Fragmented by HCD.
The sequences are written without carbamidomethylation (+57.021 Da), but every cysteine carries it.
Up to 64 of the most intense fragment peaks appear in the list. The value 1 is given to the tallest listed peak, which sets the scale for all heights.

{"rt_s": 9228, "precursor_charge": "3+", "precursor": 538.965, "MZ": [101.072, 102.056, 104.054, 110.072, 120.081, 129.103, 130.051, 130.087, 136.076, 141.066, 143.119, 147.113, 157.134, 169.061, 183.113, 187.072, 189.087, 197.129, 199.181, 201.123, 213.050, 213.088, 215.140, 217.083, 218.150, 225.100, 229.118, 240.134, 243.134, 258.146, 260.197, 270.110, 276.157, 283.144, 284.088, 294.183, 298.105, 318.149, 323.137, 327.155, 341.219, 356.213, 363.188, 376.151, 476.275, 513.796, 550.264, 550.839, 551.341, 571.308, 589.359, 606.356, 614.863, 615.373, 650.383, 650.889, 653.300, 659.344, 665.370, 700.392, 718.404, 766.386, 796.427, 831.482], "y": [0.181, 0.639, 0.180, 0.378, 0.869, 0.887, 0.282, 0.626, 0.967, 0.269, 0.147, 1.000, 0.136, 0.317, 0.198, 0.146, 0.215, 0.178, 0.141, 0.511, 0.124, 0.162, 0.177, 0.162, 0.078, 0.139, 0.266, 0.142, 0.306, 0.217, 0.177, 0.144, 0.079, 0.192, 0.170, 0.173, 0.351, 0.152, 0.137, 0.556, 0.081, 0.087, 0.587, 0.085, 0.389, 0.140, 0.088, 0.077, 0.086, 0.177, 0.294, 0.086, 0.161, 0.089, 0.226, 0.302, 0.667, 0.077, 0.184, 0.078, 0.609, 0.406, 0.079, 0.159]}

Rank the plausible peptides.
EGEAQRLIEILSEK [near certain]

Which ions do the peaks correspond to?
{"y1": 147.11, "y2": 276.16, "y3": 363.19, "y4": 476.28, "y5": 589.36, "y6": 718.40, "y7": 831.48, "y9²⁺": 550.84, "y10²⁺": 614.86, "y11²⁺": 650.38, "b2": 187.07, "y1-H2O": 129.10, "y1-NH3": 130.09, "y2-H2O": 258.15, "y6-H2O": 700.39, "y10-NH3²⁺": 606.36, "b2-H2O": 169.06, "b3-H2O": 298.11, "b6-H2O": 653.30, "b6-H2O²⁺": 327.16, "b7-H2O": 766.39, "a1": 102.06, "int LS-H2O": 183.11, "int SE-CO": 189.09, "int LS": 201.12, "int IE-CO": 215.14, "int SE": 217.08, "int IE": 243.13, "immonium Q": 101.07, "y9²⁺ isotope": 551.34, "y11²⁺ isotope": 650.89}

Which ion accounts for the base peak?
m/z 147.113: y1, the last residue (K), charge 1+.